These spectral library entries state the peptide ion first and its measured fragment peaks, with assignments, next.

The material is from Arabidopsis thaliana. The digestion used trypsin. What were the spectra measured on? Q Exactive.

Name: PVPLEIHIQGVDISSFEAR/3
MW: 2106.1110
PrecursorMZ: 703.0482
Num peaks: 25
340.180 21
439.259 21 VPLE internal
484.256 5
522.262 5 y4
538.320 8
551.792 6
562.337 6
590.334 16 PLEIH internal
604.340 7
609.295 5 y5
696.334 19 y6
729.874 17 y13^2+
740.411 9
770.024 5
786.439 6 b7
803.058 6
809.417 17 y7
850.940 13 y15^2+
907.482 11 y16^2+
924.441 14 y8
956.003 100 y17^2+
1080.532 40 y10
1208.591 55 y11
1321.677 45 y12
1458.746 30 y13
Estimated confidence: 0.99

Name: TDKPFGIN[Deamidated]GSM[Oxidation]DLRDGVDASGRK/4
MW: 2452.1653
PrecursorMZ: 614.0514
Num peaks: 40
447.265 14 y4
518.321 21
523.275 13
573.262 14
598.594 13
602.600 34
605.095 32
609.354 100
633.337 18 y6
646.327 42 b6
694.321 20
703.681 27 y20^3+
715.311 14
718.351 17 y13^2+
724.828 13
725.332 16
733.826 16
746.398 25
751.847 16
755.345 14
758.389 30
759.416 16 b7
766.382 18
772.366 18
783.854 20
789.423 26 y8
790.379 49 y15^2+
798.378 42
815.901 46 y16-CH4SO^2+
820.387 13
837.358 15
838.892 26 y16-H2O^2+
847.897 53 y16^2+
848.398 78 y16^2+ isotope
862.917 21
904.453 18 y9
932.948 17 y18^2+
1006.473 16 y19^2+
1187.591 23
1251.581 34
Estimated confidence: 0.99

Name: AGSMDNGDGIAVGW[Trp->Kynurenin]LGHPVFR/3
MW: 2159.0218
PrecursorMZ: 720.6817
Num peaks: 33
389.177 13
494.318 9
518.311 57 y4
536.798 12 y9^2+
575.427 8
586.327 5 y10^2+
602.738 6
621.842 25 y11^2+
645.269 6
655.373 9 y5
665.341 12
706.398 8
712.398 46 y6
729.369 6
792.925 8 y15^2+
809.441 7
825.478 25 y7
835.439 7
849.923 13
898.955 8 y17-NH3^2+
907.464 11 y17^2+
923.466 7
946.537 24
978.480 9
995.470 8
1015.540 11 y8
1034.593 100
1072.572 64 y9
1098.634 10
1171.642 24 y10
1217.628 28
1242.679 28 y11
1361.618 11
Estimated confidence: 0.90